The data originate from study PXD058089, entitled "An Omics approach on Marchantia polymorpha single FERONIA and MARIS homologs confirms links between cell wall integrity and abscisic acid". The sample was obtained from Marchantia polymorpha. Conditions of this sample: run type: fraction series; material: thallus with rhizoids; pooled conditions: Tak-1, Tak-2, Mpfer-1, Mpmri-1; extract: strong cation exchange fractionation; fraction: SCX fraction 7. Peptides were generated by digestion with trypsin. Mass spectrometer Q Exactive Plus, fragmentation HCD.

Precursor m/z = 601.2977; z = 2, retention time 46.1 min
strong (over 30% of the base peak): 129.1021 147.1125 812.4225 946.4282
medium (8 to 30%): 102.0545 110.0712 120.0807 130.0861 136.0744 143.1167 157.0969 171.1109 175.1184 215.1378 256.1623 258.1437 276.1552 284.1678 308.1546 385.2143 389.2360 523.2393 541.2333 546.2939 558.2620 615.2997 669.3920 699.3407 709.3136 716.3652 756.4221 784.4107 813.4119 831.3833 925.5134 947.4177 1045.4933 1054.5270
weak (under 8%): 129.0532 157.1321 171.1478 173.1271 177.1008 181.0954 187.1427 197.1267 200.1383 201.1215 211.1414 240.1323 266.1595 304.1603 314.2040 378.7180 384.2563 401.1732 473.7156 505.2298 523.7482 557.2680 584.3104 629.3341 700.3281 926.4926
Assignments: 110.0712 = Imm-H | 129.1021 = a2 | 130.0861 = y1-NH3 | 147.1125 = y1 | 157.0969 = b2 | 256.1623 = b3 | 266.1595 = y2-H2O | 284.1678 = y2 | 385.2143 = y3 | 473.7156 = y8^2+ | 523.2393 = y9^2+ | 629.3341 = y5 | 699.3407 = y6-NH3 | 716.3652 = y6 | 831.3833 = y7 | 946.4282 = y8 | 1045.4933 = y9
Rank 1: GVVDDSMLTHK
Posterior probability: 0.99
Modifications: none | Residues the ladder does not order: G1-V2, M7-L8